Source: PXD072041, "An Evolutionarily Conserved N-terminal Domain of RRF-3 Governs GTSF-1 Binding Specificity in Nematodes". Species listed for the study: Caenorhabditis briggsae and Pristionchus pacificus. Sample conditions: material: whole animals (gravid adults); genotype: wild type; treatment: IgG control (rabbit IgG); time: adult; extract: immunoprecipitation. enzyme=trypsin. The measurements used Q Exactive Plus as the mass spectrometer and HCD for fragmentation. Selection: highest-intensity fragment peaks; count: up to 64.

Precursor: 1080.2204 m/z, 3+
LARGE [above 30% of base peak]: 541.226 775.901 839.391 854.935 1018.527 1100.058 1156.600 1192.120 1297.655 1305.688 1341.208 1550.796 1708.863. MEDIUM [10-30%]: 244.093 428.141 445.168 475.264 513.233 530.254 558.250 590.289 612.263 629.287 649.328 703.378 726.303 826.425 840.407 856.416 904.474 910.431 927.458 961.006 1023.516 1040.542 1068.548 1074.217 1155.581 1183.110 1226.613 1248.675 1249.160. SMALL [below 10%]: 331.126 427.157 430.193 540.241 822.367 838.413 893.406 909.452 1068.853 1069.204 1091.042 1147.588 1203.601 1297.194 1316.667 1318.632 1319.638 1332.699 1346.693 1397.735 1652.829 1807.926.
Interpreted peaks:
mz,ion
475.264,y4
590.289,y5
703.378,y6
1155.581,y10
1226.613,y11
1297.655,y12
649.328,y12^2+
1550.796,y15
775.901,y15^2+
826.425,y16^2+
1708.863,y17
854.935,y17^2+
1807.926,y18
904.474,y18^2+
961.006,y19^2+
1018.527,y20^2+
1100.058,y21^2+
1156.600,y22^2+
1192.120,y23^2+
1248.675,y24^2+
1305.688,y25^2+
1341.208,y26^2+
1397.735,y27^2+
244.093,b2
331.126,b3
445.168,b4
558.250,b5
629.287,b6
856.416,b8
927.458,b9
1040.542,b10
1203.601,b11
1318.632,b12
1091.042,y21-H2O^2+
1147.588,y22-H2O^2+
1183.110,y23-H2O^2+
1332.699,y26-NH3^2+
427.157,b4-H2O
428.141,b4-NH3
540.241,b5-H2O
541.226,b5-NH3
612.263,b6-NH3
726.303,b7-NH3
838.413,b8-H2O
839.391,b8-NH3
909.452,b9-H2O
910.431,b9-NH3
1023.516,b10-NH3
1316.667,b26-NH3^2+
530.254,a5
1074.217,prec-H2O^3+
430.193,int DSNI
1319.638,b12 M+1
Top hit: QDSNIANLALYDLVGTPGVAADLSHIDSNVR - 0.98
Elemental formula: C139H224N40O49
Theoretical neutral mass: 3237.6266 Da
Error: +3.9 ppm
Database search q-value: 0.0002
Organism: Pristionchus pacificus
Precursor neutral mass: 3237.639 Da